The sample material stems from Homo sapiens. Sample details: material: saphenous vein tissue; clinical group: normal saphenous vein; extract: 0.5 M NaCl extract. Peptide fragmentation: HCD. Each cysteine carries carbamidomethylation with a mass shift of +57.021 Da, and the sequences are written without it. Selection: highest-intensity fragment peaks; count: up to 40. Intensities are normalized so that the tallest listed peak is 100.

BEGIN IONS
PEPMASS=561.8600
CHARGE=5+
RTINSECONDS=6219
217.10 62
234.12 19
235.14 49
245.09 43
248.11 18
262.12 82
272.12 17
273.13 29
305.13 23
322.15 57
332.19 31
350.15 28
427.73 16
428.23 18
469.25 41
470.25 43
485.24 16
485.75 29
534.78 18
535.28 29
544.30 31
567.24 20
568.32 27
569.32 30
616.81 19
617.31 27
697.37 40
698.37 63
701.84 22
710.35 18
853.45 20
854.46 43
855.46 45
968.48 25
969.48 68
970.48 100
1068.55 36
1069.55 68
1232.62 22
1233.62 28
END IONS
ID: DVSQEDPEVQFN(deam)WYVDGVEVHNAK, 30% / DVSQEDPEVQ(deam)FNWYVDGVEVHNAK, 25% / DVSQ(deam)EDPEVQFNWYVDGVEVHNAK, 20% / DVSQEDPEVQFNWYVDGVEVHNAK at M+1, 10%
Source protein: Immunoglobulin heavy constant gamma 4 (IGHG4, P01861)
Neutral mass: 2804.264 Da
Identified fragments under the best match:
| m/z | ion |
|---|---|
| 332.19 | y3 |
| 469.25 | y4 |
| 568.32 | y5 |
| 697.37 | y6 |
| 853.45 | y8 |
| 968.48 | y9 |